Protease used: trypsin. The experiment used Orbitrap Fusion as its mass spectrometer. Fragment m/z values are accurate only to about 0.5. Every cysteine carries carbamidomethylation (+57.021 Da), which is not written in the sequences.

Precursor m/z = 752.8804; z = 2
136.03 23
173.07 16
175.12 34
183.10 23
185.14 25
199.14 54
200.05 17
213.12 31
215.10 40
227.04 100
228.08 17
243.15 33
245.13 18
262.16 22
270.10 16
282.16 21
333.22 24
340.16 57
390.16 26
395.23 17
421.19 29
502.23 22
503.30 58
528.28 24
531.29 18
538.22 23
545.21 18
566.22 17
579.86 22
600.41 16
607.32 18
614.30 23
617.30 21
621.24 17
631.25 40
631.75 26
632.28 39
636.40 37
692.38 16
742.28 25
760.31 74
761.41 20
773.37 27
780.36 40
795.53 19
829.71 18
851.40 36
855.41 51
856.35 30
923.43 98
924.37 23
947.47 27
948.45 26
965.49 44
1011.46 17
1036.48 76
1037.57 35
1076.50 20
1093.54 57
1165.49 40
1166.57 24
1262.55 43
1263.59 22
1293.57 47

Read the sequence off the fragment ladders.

The precursor at m/z 752.8804 with charge 2+ has a neutral mass of 1503.746 Da.

y ladder from the C-terminus, baseline water + proton = 19.018:
y2 262.16: +243.14 = possibly D + K/Q, or E + N, or G + W, or R + S
y3 390.16: +128.00 = K/Q
y4 503.30: +113.14 = L/I
y5 631.25: +127.95 = K/Q
y6 760.31: +129.06 = E
y7 923.43: +163.12 = Y
y8 1036.48: +113.05 = L/I
y9 1165.49: +129.01 = E
y10 1262.55: +97.06 = P
From the final y ion to the full peptide (MH+): 242.20 = possibly E + L/I, or K/Q + N

b ions read from the N-terminal end; the starting point is a proton (1.007):
b2 243.15: +242.14 = possibly E + L/I, or K/Q + N
b3 340.16: +97.01 = P

Reading, N- to C-terminus: [242.14]PELYE(K/Q)L(K/Q)[243.14] (unresolved stretches are given as masses). L = Leu or Ile.

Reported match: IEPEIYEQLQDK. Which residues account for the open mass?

IE accounts for the 242.14 gap (calc. 242.127).
DK accounts for the 243.14 gap (calc. 243.122).
Total: 1503.746 Da calculated, 1503.746 Da from the precursor.

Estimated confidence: firm, 99%
Peak labels: 262.16 is y2; 390.16 is y3; 503.30 is y4; 631.25 is y5; 760.31 is y6; 923.43 is y7; 1036.48 is y8; 1165.49 is y9; 1262.55 is y10; 631.75 is y10 2+; 243.15 is b2; 340.16 is b3; 245.13 is y2-NH3; 614.30 is y5-NH3; 742.28 is y6-H2O; 215.10 is a2; 136.03 is immonium Y; 761.41 is y6 isotope; 924.37 is y7 isotope; 1037.57 is y8 isotope; 1166.57 is y9 isotope; 1263.59 is y10 isotope